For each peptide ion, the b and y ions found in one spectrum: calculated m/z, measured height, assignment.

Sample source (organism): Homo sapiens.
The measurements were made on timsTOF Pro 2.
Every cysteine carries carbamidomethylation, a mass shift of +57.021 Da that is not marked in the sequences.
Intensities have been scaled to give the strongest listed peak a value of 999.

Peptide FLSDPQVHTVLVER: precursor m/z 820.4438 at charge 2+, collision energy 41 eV
```
348.192 : 519 (b(3))
463.219 : 559 (b(4))
560.271 : 776 (b(5))
615.382 : 506 (y(5))
688.330 : 993 (b(6))
716.430 : 723 (y(6))
787.398 : 999 (b(7))
853.489 : 887 (y(7))
924.457 : 736 (b(8))
952.557 : 664 (y(8))
1025.505 : 979 (b(9))
1080.616 : 480 (y(9))
1124.573 : 467 (b(10))
1177.669 : 723 (y(10))
1336.726 : 434 (b(12))
1379.728 : 145 (y(12))
```

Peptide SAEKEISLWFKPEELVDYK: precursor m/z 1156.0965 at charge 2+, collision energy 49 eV
```
310.176 : 999 (y(2))
425.203 : 440 (y(3))
524.271 : 168 (y(4))
545.257 : 734 (b(5))
637.356 : 566 (y(5))
658.341 : 713 (b(6))
766.398 : 461 (y(6))
858.457 : 797 (b(8))
992.494 : 594 (y(8))
1044.536 : 601 (b(9))
1120.589 : 517 (y(9))
1267.657 : 740 (y(10))
1319.699 : 161 (b(11))
1453.736 : 608 (y(11))
```

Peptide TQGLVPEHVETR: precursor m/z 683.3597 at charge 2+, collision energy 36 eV
```
287.135 : 822 (b(3))
400.219 : 999 (b(4))
499.287 : 687 (b(5))
867.432 : 895 (y(7))
961.510 : 624 (b(9))
966.500 : 812 (y(8))
1079.584 : 494 (y(9))
1136.606 : 364 (y(10))
```